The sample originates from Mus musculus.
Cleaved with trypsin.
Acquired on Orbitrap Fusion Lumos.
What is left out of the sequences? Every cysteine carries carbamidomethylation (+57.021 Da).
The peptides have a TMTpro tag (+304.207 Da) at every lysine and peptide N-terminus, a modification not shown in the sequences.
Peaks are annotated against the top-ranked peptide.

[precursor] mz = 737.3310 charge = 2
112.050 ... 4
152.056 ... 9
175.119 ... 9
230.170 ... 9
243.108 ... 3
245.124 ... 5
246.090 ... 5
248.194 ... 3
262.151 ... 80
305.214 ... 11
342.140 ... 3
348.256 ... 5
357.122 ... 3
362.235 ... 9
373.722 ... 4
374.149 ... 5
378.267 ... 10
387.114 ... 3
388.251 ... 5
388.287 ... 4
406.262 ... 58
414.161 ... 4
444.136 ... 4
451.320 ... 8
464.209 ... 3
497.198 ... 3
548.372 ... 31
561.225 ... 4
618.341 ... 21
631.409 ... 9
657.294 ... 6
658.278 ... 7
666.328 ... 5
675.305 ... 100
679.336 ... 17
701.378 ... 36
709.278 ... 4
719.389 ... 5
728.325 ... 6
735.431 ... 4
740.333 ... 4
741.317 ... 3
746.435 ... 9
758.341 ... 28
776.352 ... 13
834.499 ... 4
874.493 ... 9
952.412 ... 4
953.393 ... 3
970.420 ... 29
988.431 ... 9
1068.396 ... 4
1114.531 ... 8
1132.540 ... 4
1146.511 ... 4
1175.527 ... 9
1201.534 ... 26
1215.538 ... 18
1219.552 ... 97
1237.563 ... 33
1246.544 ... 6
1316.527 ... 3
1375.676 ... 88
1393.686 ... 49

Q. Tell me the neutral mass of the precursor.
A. It comes to 1472.647 Da, via (m/z − 1.00728) × 2.

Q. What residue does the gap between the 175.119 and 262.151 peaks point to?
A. Subtraction gives 87.032, which matches the residue mass of serine (S) (87.032).

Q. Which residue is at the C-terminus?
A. R, that is, arginine.

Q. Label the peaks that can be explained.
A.
675.305	y6
262.151	y2
406.262	b1
701.378	b4-H3PO4
970.420	y9-H3PO4
758.341	y7-H3PO4
618.341	b3
305.214	intact tag
378.267	a1
175.119	y1
1114.531	b8-H3PO4
658.278	y6-NH3
657.294	y6-H2O
728.325	p-H2O(2+)
245.124	y2-NH3
561.225	y5-NH3
1068.396	y9
414.161	internal PNSD
464.209	y4

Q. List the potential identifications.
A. {"TPDT[Phospho]PNSDSR": 0.99}

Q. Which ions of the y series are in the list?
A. y1, y2, y4, y6 and y9.

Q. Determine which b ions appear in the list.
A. b1 and b3.

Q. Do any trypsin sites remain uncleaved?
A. Missed cleavages: none.